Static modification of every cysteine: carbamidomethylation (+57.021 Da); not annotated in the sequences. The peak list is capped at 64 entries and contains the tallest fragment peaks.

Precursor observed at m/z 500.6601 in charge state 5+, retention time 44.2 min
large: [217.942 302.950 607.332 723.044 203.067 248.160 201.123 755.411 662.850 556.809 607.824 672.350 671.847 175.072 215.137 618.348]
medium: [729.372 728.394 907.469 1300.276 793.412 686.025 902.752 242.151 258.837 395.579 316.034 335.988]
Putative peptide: SDLQNKTQELETTQKHLQETK
How sure: almost certain
Modified residues: none | Molecular formula: C104H175N31O40 | Monoisotopic mass: 2498.2613 Da | Precursor mass error: +1.1 ppm | Bonds covered: 10 of 20 | From protein: Kinesin-like protein KIF11 (KIF11, P52732) | Order not fixed by the main ion series: S1-D2, L3-Q4, N5-K6, T7-E9, T13-K15, L17-E19, T20-K21
Peak labels: 607.332 [y10^2] | 203.067 [b2] | 248.160 [y2] | 755.411 [y6] | 662.850 [y11-H2O^2] | 556.809 [y9^2] | 672.350 [y11^2 M+1] | 671.847 [y11^2] | 175.072 [a2] | 618.348 [y5] | 728.394 [y12^2] | 907.469 [y15^2] | 686.025 [y17^3] | 242.151 [internal LQ]

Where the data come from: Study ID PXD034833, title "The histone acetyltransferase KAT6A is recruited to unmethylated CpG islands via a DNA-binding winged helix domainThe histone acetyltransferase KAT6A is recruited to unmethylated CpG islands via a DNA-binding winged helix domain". Species: Homo sapiens. Conditions of this sample: strain: HEK293; material: cells; extract: FLAG immunoprecipitation. Digestion protease: trypsin. Instrument and fragmentation method: Q Exactive HF, HCD.